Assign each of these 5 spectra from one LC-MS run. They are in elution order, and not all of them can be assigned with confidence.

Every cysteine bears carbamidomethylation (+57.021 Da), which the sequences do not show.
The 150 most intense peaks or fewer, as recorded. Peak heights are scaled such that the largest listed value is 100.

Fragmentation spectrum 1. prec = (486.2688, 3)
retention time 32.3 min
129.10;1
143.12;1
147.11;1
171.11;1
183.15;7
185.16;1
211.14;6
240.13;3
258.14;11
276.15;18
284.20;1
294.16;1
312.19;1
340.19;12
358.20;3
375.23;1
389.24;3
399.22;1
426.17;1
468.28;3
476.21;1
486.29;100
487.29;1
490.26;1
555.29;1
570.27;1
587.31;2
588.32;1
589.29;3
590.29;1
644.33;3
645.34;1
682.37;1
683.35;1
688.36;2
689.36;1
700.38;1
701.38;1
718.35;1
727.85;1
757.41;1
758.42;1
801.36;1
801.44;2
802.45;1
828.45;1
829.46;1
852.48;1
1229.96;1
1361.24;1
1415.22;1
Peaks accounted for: 644.33 (y6), 240.13 (b2-NH3), 587.31 (y5), 294.16 (y5^2+), 375.23 (y3), 645.34 (y6 isotope), 490.26 (y4), 757.41 (y7), 683.35 (b6-NH3), 588.32 (y5 isotope), 828.45 (y8), 700.38 (b6), 682.37 (b6-H2O), 758.42 (y7 isotope), 829.46 (y8 isotope), 701.38 (b6 isotope)
Match: QKMLQALGPDLSR
Assignment confidence: fairly high, 90%
Runners-up: nothing close

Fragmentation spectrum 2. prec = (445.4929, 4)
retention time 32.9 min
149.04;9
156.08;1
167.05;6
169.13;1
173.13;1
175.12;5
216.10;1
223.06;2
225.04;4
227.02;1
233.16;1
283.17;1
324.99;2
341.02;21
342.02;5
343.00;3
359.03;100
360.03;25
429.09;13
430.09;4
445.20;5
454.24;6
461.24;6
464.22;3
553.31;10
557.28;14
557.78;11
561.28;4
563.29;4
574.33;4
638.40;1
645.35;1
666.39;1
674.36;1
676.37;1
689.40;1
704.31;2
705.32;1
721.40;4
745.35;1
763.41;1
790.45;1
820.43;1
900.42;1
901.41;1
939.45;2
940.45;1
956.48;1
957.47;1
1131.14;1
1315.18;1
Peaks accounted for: 557.28 (y9^2+), 557.78 (y9^2+ isotope), 553.31 (b5), 454.24 (b4), 175.12 (y1), 704.31 (y5), 638.40 (a6), 666.39 (b6), 900.42 (y7-NH3), 763.41 (y13^2+), 901.41 (y7-NH3 isotope), 705.32 (y5 isotope)
Match: RPAEVIPVGRPWMDR
Assignment confidence: fairly high, 90%
Runners-up: nothing close

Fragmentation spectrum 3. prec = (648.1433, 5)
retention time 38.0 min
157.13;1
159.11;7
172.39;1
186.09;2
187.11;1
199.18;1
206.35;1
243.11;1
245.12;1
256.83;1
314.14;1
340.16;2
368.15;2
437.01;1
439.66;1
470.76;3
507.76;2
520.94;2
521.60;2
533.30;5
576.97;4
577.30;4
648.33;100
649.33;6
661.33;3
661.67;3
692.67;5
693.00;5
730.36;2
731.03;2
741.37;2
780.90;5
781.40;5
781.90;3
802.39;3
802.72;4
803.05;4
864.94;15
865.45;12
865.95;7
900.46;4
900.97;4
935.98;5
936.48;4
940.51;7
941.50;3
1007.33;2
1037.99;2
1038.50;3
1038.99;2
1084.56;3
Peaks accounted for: 864.94 (y15^2+), 865.45 (y15^2+ isotope), 865.95 (y15^2+ 2nd isotope), 940.51 (b9), 159.11 (int(VS-CO)), 780.90 (y13^2+), 935.98 (y17^2+), 781.40 (y13^2+ isotope), 533.30 (y4), 576.97 (y15^3+), 900.97 (y16^2+ isotope), 900.46 (y16^2+), 577.30 (y15^3+ isotope), 936.48 (y17^2+ isotope), 1084.56 (y9), 470.76 (b9^2+), 941.50 (b9 isotope), 781.90 (y13^2+ 2nd isotope), 520.94 (y13^3+), 186.09 (int(GQ)), 243.11 (int(GGQ)), 187.11 (int(VS)), 199.18 (a2), 314.14 (int(AGGQ))
Match: LLKPNTSGELAGGQAAPAPHLEPVSHMWVTK
Assignment confidence: low, 60%
Runners-up: nothing close

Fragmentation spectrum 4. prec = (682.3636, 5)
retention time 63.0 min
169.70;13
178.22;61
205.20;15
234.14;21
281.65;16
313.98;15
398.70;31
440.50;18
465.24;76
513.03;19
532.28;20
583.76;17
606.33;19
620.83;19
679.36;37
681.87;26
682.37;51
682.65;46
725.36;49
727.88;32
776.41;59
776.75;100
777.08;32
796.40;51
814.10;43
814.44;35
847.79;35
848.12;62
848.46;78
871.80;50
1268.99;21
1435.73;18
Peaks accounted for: 776.75 (y20^3+ isotope), 848.46 (y22^3+ 2nd isotope), 465.24 (b4), 848.12 (y22^3+ isotope), 776.41 (y20^3+), 796.40 (b7), 725.36 (b6), 814.10 (y21^3+), 847.79 (y22^3+), 814.44 (y21^3+ isotope), 727.88 (y13^2+), 777.08 (y20^3+ 2nd isotope), 398.70 (b7^2+), 234.14 (y2), 532.28 (b10-H2O^2+), 281.65 (b5^2+)
Match: HVEVPYAATIIDRIEVFDSVVVIHRADESK
Assignment confidence: fairly high, 90%
Runners-up: nothing close

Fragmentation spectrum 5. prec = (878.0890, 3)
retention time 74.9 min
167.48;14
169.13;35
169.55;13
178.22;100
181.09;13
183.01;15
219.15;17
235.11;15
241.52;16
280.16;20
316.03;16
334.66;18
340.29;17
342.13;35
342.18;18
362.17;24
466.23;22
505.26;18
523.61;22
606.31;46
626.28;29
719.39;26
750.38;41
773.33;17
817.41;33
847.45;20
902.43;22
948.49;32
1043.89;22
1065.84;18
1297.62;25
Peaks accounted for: 606.31 (y5), 750.38 (b6), 342.13 (int(PED)), 948.49 (y8), 719.39 (y6), 1297.62 (y11), 362.17 (b3), 466.23 (y8-NH3^2+), 847.45 (y7), 505.26 (y4), 219.15 (a2)
Match: FVDFQIPEDMLGEYTQITTEQK
Assignment confidence: fairly high, 90%
Runners-up: nothing close

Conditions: Biological source: Mycolicibacterium smegmatis. Recorded for this sample: material: cells; genotype: ApeB-FLAG; treatment: anhydrotetracycline induction; dose: 10 ng/mL anhydrotetracycline; time: stationary phase (24 h); medium: Middlebrook 7H9 with 0.2% glycerol and 0.05% Tween 80; extract: anti-FLAG immunoprecipitation eluate. The digest was prepared with trypsin. Measured on Orbitrap Fusion Lumos (HCD).